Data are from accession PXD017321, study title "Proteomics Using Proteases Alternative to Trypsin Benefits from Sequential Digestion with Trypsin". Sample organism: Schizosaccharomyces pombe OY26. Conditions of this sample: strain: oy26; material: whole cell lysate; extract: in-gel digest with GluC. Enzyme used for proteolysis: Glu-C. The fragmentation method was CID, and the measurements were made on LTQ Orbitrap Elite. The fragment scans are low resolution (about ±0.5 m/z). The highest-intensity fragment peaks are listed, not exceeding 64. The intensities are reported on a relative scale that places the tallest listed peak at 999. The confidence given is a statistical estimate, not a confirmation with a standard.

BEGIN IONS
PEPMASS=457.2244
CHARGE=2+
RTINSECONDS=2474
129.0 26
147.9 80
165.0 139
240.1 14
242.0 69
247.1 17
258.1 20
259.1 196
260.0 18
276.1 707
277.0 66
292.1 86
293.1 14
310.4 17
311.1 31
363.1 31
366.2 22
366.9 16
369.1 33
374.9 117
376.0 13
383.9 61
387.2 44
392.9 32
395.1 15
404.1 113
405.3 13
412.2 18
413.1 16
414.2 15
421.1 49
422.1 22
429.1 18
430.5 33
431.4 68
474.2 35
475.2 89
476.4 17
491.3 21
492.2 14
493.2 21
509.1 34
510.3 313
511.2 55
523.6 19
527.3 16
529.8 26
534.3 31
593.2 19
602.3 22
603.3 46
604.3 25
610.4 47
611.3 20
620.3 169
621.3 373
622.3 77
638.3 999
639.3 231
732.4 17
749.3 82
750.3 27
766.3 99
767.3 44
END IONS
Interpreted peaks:
y1 +E 147.9
y4 +AYK 510.3
y5 +Q 638.3
b3 +FQQ 404.1
b4 +A 475.2
y3-H2O 421.1
y4-NH3 493.2
b3-NH3 387.2
b2-NH3 or y2-NH3 259.1
y2 or b2 276.1
b5-H2O or y5-H2O 620.3
b5-NH3 or y5-NH3 621.3
b6-NH3 or y6-NH3 749.3
y6 or b6 766.3
b3 isotope 405.3
b4 isotope 476.4
y4 isotope 511.2
y5 isotope 639.3
Assignment: FQQAYKE
How sure: 90%
Other candidates: FQQSYLQ 10%
The fragments do not clearly separate these candidates.
PTMs: none | Elemental formula: C42H60N10O13 | Monoisotopic mass: 912.4341 Da | Intensity explained: 70% | Protein: NADP-specific glutamate dehydrogenase (gdh1, P78804) | Taxon: Schizosaccharomyces pombe